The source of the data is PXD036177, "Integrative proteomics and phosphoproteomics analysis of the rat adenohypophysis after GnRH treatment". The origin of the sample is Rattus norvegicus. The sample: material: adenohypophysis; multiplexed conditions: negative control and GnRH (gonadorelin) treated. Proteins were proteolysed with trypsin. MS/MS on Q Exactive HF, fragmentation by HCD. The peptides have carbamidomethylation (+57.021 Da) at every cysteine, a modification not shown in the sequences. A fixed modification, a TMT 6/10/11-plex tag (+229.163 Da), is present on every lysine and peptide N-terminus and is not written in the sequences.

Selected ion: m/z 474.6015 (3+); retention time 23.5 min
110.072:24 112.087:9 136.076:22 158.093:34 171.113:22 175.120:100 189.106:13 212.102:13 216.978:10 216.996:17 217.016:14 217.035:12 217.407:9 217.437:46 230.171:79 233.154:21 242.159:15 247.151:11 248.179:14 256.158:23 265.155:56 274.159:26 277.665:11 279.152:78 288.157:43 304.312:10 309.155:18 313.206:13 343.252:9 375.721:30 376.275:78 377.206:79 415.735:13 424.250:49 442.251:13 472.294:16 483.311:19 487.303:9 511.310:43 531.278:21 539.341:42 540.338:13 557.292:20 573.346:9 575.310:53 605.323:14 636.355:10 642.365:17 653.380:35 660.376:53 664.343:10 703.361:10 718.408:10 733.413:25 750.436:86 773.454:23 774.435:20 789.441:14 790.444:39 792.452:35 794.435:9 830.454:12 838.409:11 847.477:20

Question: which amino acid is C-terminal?
Lysine (K)

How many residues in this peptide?
The peptide has 8 residues.

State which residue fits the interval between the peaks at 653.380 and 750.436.
Subtraction gives 97.056, which matches the residue mass of proline (P) (97.053).

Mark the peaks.
750.436 -> y4; 377.206 -> b1; 230.171 -> whole tag; 376.275 -> y1; 575.310 -> b3; 424.250 -> y5++; 511.310 -> b3-CH4SO; 539.341 -> y2; 653.380 -> y3; 375.721 -> y4++; 733.413 -> y4-NH3; 136.076 -> immonium Y; 557.292 -> b3-H2O; 847.477 -> y5; 309.155 -> PPN internal; 415.735 -> y5-NH3++; 830.454 -> y5-NH3; 636.355 -> y3-NH3

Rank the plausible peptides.
M(+15.99)PTPPNYK - 99%

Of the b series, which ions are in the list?
b1 and b3.

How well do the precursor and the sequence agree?
The m/z should be 474.6003 in theory, so the error is +2.6 ppm.

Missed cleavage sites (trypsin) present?
No site was missed.